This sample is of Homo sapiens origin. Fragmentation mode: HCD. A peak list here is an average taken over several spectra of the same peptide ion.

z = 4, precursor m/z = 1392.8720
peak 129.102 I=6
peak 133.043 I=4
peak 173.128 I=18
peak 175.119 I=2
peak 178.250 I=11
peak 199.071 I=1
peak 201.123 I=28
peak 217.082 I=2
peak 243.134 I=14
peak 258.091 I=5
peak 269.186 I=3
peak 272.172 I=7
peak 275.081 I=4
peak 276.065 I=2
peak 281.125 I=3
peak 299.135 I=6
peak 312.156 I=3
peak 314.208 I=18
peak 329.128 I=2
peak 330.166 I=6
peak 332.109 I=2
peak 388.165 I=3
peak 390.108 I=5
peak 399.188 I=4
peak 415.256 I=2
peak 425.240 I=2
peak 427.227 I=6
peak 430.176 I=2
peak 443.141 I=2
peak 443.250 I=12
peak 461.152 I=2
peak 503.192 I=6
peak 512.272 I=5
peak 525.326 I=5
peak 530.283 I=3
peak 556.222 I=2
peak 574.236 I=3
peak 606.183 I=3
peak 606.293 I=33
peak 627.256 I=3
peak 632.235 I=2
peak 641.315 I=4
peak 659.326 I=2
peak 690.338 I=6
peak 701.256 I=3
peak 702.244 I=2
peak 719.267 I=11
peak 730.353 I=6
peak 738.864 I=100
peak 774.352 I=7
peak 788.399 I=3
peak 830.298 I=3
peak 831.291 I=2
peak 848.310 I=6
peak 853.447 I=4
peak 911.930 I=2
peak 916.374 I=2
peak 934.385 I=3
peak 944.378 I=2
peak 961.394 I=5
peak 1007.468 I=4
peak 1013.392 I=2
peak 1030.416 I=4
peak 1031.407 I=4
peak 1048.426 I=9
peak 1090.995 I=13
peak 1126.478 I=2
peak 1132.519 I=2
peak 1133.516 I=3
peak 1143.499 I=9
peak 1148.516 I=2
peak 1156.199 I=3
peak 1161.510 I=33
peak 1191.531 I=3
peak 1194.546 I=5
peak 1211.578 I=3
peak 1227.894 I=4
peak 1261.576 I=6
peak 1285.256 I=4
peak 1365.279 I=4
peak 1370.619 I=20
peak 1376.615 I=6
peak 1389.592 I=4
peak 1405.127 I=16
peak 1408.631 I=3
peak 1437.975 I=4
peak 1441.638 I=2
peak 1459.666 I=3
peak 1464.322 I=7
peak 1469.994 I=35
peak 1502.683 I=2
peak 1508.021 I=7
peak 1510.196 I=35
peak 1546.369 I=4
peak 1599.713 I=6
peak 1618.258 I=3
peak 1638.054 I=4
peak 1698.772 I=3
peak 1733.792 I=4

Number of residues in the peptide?
50 amino acid residues.

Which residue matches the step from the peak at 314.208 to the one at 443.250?
Gap: 129.042 | Match: glutamate (E) | Residue mass: 129.043

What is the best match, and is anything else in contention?
SLLESEDC(cam)NLPSNPC(cam)ATTNAC(cam)SKPIGPC(cam)LSNPC(cam)TSC(cam)VPPAPC(cam)TPC(cam)APRPR, 99%

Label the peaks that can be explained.
133.043: imm C(cam) | 173.128: a2 | 175.119: y1 | 199.071: int(ES-H2O) | 201.123: b2 | 217.082: int(ES) | 243.134: int(LE) | 258.091: int(PC(cam)) | 272.172: y2 | 275.081: int(C(cam)N) | 276.065: int(DC(cam)) | 281.125: int(PSN-H2O) | 299.135: int(PSN) | 312.156: int(LES-H2O) | 314.208: b3 | 329.128: int(PC(cam)A) | 330.166: int(LES) | 332.109: int(SED) | 388.165: int(C(cam)NL) | 390.108: int(DC(cam)N) | 415.256: a4 | 425.240: b4-H2O | 427.227: y7++ | 430.176: int(PC(cam)AT) | 443.250: b4 | 461.152: int(ESED) | 503.192: int(DC(cam)NL) | 512.272: b5-H2O | 525.326: y4 | 530.283: b5 | 556.222: int(PSNPC(cam)) | 606.293: y10++ | 627.256: int(PSNPC(cam)A) | 641.315: b6-H2O | 659.326: b6 | 690.338: y12++ | 730.353: y13-NH3++ | 738.864: y13++ | 774.352: b7 | 788.399: y14++ | 853.447: y7 | 911.930: y16++ | 916.374: b8-H2O | 934.385: b8 | 1030.416: b9-H2O | 1031.407: b9-NH3 | 1048.426: b9 | 1090.995: y19++ | 1133.516: a10 | 1143.499: b10-H2O | 1161.510: b10 | 1191.531: y21++ | 1194.546: y10-NH3 | 1211.578: y10 | 1370.619: y37+++ | 1376.615: y24++ | 1405.127: y25++ | 1408.631: y38+++ | 1441.638: b13-H2O | 1469.994: y40+++ | 1510.196: y27++